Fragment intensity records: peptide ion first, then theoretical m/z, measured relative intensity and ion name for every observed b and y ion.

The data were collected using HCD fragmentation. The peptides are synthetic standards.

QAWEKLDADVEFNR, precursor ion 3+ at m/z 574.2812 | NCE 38
175.119/29 "y1"
200.103/7 "b2"
289.162/13 "y2"
386.182/3 "b3"
436.230/74 "y3"
515.225/3 "b4"
565.273/100 "y4"
603.809/7 "y10 2+"
643.320/1 "b5"
664.341/62 "y5"
761.370/3 "y12 2+"
779.368/32 "y6"
850.405/31 "y7"
965.432/36 "y8"
1078.516/20 "y9"
1206.611/5 "y10"
1335.654/2 "y11"

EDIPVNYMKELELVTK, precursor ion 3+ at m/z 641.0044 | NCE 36
147.113/34 "y1"
245.077/100 "b2"
248.160/89 "y2"
347.229/22 "y3"
358.161/4 "b3"
460.313/19 "y4"
480.292/5 "y8 2+"
589.356/21 "y5"
627.344/7 "y10 2+"
684.366/55 "y11 2+"
702.440/20 "y6"
733.900/25 "y12 2+"
782.426/75 "y13 2+"
831.482/37 "y7"
959.577/38 "y8"
1090.618/36 "y9"
1253.681/15 "y10"
1367.724/15 "y11"

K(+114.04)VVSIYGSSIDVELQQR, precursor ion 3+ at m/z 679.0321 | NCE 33
175.119/14 "y1"
303.178/10 "y2"
342.214/6 "b2"
402.734/4 "b6 2+"
431.236/24 "y3"
441.282/12 "b3"
500.775/2 "y8 2+"
528.314/5 "b4"
544.320/40 "y4"
641.398/33 "b5"
673.363/60 "y5"
772.431/42 "y6"
804.461/15 "b6"
861.483/9 "b7"
887.458/100 "y7"
948.515/6 "b8"
1000.542/20 "y8"
1035.547/13 "b9"
1087.574/7 "y9"
1174.606/3 "y10"
1231.628/4 "y11"
1263.658/8 "b11"

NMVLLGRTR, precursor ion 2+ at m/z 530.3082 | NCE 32
175.119/89 "y1"
246.091/100 "b2"
276.167/14 "y2"
345.159/73 "b3"
358.232/14 "y6 2+"
407.767/36 "y7 2+"
458.243/15 "b4"
473.287/26 "y8 2+"
489.289/34 "y4"
602.373/36 "y5"
715.457/56 "y6"
784.450/22 "b7"
814.526/21 "y7"
885.497/21 "b8"

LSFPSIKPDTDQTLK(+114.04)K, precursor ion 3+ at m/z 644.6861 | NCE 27
147.113/1 "y1"
201.123/6 "b2"
389.251/2 "y2"
502.335/2 "y3"
603.382/2 "y4"
644.349/10 "y10 2+"
700.891/1 "y11 2+"
731.441/2 "y5"
744.407/9 "y12 2+"
792.933/100 "y13 2+"
866.467/11 "y14 2+"
909.983/14 "y15 2+"
1159.595/8 "y9"

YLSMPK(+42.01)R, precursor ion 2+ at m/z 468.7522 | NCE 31
175.119/10 "y1"
277.155/10 "b2"
364.187/6 "b3"
442.277/31 "y3"
573.318/10 "y4"
660.350/100 "y5"
773.434/9 "y6"

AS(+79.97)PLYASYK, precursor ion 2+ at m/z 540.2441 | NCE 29
147.113/13 "y1"
239.043/12 "b2"
310.176/9 "y2"
397.208/13 "y3"
421.226/40 "y7 2+"
468.245/33 "y4"
631.309/100 "y5"
744.393/71 "y6"
841.445/36 "y7"